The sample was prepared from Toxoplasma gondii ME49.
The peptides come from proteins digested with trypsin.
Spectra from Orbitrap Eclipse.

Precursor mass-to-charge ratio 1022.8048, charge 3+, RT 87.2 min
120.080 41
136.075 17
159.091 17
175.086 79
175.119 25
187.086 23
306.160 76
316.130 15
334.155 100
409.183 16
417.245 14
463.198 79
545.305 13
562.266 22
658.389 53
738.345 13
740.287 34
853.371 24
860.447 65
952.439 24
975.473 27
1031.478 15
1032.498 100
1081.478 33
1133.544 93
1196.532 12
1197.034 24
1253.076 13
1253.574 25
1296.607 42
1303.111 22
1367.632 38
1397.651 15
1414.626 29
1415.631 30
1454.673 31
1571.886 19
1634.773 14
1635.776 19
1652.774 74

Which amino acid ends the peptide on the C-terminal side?
Arginine, written R.

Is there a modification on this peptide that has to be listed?
Modifications to report: none.

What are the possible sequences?
FWEVISDEHGVDPTGTYTGDSDLQLER [very strong, 99%]

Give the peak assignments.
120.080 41 imm(F)
136.075 17 imm(Y)
159.091 17 imm(W)
175.086 79 unassigned
175.119 25 y1
187.086 23 unassigned
306.160 76 a2
316.130 15 internal WE
334.155 100 b2
409.183 16 internal HGVD
417.245 14 y3
463.198 79 b3
545.305 13 y4
562.266 22 b4
658.389 53 y5
738.345 13 unassigned
740.287 34 unassigned
853.371 24 unassigned
860.447 65 y7
952.439 24 unassigned
975.473 27 y8
1031.478 15 unassigned
1032.498 100 y9
1081.478 33 unassigned
1133.544 93 y10
1196.532 12 y22++
1197.034 24 y22++ 13C
1253.076 13 y23++
1253.574 25 y23++ 13C
1296.607 42 y11
1303.111 22 unassigned
1367.632 38 unassigned
1397.651 15 y12
1414.626 29 b12
1415.631 30 b12 13C
1454.673 31 y13
1571.886 19 unassigned
1634.773 14 y15-H2O
1635.776 19 y15-H2O 13C
1652.774 74 y15

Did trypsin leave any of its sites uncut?
Missed cleavages: none.

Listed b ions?
b2, b3, b4 and b12.